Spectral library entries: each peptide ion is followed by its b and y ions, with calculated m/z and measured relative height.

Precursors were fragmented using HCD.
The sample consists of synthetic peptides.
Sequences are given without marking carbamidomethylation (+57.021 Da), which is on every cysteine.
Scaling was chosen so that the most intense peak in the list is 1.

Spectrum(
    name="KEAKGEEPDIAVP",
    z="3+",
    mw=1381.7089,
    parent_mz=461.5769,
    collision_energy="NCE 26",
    peakList=[(116.071, 1.00, "y1+"), (215.139, 0.06, "y2+"), (258.145, 0.01, "b2+"), (329.182, 0.02, "b3+"), (457.277, 0.01, "b4+"), (492.735, 0.16, "b9++"), (549.277, 0.35, "b10++"), (584.796, 0.71, "b11++"), (634.330, 0.12, "b12++"), (643.341, 0.02, "b6+"), (772.384, 0.05, "b7+"), (984.463, 0.03, "b9+"), (1097.547, 0.01, "b10+"), (1168.584, 0.09, "b11+")]
)

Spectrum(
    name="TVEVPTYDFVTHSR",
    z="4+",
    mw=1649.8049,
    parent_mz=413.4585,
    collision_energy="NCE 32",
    peakList=[(175.119, 0.08, "y1+"), (200.109, 0.04, "y3++"), (201.123, 1.00, "b2+"), (250.632, 0.10, "y4++"), (262.151, 0.13, "y2+"), (300.167, 0.06, "y5++"), (330.166, 0.19, "b3+"), (373.701, 0.12, "y6++"), (399.210, 0.28, "y3+"), (429.234, 0.07, "b4+"), (431.214, 0.13, "y7++"), (484.237, 0.01, "y12+++"), (500.258, 0.65, "y4+"), (512.746, 0.04, "y8++"), (526.287, 0.02, "b5+"), (599.326, 0.27, "y5+"), (746.394, 0.26, "y6+"), (861.421, 0.16, "y7+"), (1024.485, 0.04, "y8+")]
)

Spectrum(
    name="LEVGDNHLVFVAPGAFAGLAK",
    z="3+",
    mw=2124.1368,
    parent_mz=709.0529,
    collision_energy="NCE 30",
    peakList=[(147.113, 0.03, "y1+"), (218.150, 0.08, "y2+"), (243.134, 0.29, "b2+"), (342.202, 0.03, "b3+"), (388.255, 0.10, "y4+"), (416.240, 0.70, "y9++"), (439.722, 0.03, "b8++"), (451.758, 0.07, "y10++"), (459.293, 0.09, "y5+"), (489.256, 0.07, "b9++"), (562.790, 0.10, "b10++"), (606.361, 0.10, "y6+"), (612.325, 0.02, "b11++"), (734.420, 0.23, "y8+"), (765.353, 0.07, "b7+"), (831.472, 1.00, "y9+"), (878.437, 0.28, "b8+"), (892.478, 0.03, "y18++"), (902.509, 0.34, "y10+"), (942.012, 0.13, "y19++"), (977.505, 0.22, "b9+"), (1001.578, 0.12, "y11+"), (1006.534, 0.03, "y20++"), (1124.573, 0.24, "b10+"), (1148.646, 0.09, "y12+"), (1223.642, 0.11, "b11+"), (1247.715, 0.03, "y13+"), (1294.679, 0.11, "b12+"), (1360.799, 0.02, "y14+")]
)

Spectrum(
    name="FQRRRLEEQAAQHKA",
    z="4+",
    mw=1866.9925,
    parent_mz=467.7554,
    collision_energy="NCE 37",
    peakList=[(218.150, 0.52, "y2+"), (355.209, 0.23, "y3+"), (372.540, 0.46, "b8+++"), (415.227, 0.70, "b9+++"), (438.906, 0.29, "b10+++"), (462.585, 0.36, "b11+++"), (505.271, 0.34, "b12+++"), (558.307, 1.00, "b8++"), (657.855, 0.38, "b10++"), (693.373, 0.40, "b11++"), (757.403, 0.69, "b12++")]
)

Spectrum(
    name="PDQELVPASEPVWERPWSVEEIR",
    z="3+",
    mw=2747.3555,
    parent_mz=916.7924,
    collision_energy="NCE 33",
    peakList=[(175.119, 0.05, "y1+"), (213.087, 0.08, "b2+"), (341.146, 0.17, "b3+"), (417.246, 0.01, "y3+"), (470.188, 0.23, "b4+"), (583.272, 0.21, "b5+"), (586.315, 0.05, "y9++"), (650.836, 0.01, "y10++"), (682.341, 0.06, "b6+"), (732.389, 0.02, "y6+"), (743.875, 0.02, "y11++"), (841.936, 0.20, "y13++"), (850.430, 0.01, "b8+"), (906.457, 0.01, "y14++"), (949.973, 0.04, "y15++"), (985.492, 0.03, "y16++"), (1015.521, 0.01, "y8+"), (1034.018, 1.00, "y17++"), (1066.505, 0.01, "b10+"), (1083.553, 0.15, "y18++"), (1140.095, 0.08, "y19++"), (1171.622, 0.06, "y9+"), (1204.616, 0.04, "y20++"), (1268.645, 0.01, "y21++"), (1300.664, 0.01, "y10+"), (1326.159, 0.02, "y22++"), (1486.744, 0.01, "y11+"), (1682.865, 0.01, "y13+")]
)

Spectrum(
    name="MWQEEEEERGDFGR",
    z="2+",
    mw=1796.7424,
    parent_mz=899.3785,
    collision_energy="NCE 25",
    peakList=[(175.119, 0.08, "y1+"), (318.127, 0.06, "b2+"), (379.209, 1.00, "y3+"), (547.747, 0.06, "y9++"), (551.257, 0.06, "y5+"), (575.228, 0.04, "b4+"), (612.268, 0.15, "y10++"), (704.271, 0.04, "b5+"), (707.358, 0.06, "y6+"), (740.819, 0.07, "y12++"), (833.858, 0.07, "y13++"), (836.401, 0.09, "y7+"), (1419.548, 0.88, "b11+"), (1566.617, 0.04, "b12+")]
)

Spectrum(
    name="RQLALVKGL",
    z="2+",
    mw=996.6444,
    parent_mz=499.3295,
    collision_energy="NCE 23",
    peakList=[(132.102, 0.05, "y1+"), (189.123, 0.09, "y2+"), (317.218, 0.24, "y3+"), (341.224, 0.03, "b6++"), (416.287, 0.04, "y4+"), (433.782, 0.29, "b8++"), (469.288, 0.04, "b4+"), (582.372, 0.21, "b5+"), (681.441, 1.00, "b6+"), (809.536, 0.12, "b7+")]
)